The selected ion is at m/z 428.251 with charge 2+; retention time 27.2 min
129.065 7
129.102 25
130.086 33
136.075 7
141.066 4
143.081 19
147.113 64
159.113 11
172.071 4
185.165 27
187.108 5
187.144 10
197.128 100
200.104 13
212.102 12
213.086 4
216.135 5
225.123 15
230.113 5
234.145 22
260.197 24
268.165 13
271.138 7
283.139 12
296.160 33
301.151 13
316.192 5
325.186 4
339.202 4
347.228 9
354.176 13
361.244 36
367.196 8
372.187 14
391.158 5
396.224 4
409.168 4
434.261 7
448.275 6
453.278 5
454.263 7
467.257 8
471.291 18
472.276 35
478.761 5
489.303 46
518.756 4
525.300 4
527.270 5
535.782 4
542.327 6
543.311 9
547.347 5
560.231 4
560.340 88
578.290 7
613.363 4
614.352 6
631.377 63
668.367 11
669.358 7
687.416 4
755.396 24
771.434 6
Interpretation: [Glu->pyro-Glu]-ELAAQTIK
Assignment confidence: more likely than not
Observed mass: 854.487 Da
What each peak is:
y1-H2O	129.10
y1-NH3	130.09
internal AA	143.08
y1	147.11
a2	197.13
internal AQ	200.10
internal QT-H2O	212.10
b2	225.12
internal QT	230.11
y2	260.20
a3	268.17
internal AAQ	271.14
internal AQT-H2O	283.14
b3	296.16
internal AQT	301.15
y6++	316.19
a4	339.20
y3	361.24
b4	367.20
internal AAQT	372.19
y4-H2O	471.29
y4-NH3	472.28
y4	489.30
y5-H2O	542.33
y5-NH3	543.31
y5	560.34
b6-H2O	578.29
y6-H2O	613.36
y6-NH3	614.35
y6	631.38

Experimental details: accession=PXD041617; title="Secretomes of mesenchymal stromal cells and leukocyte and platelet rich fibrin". The sample comes from Homo sapiens. Experimental condition: material: L-PRF conditioned medium; extract: conditioned medium, 3 kDa ultrafiltration. Peptides were produced with trypsin as the protease. Fragmentation: HCD; instrument: LTQ Orbitrap Elite.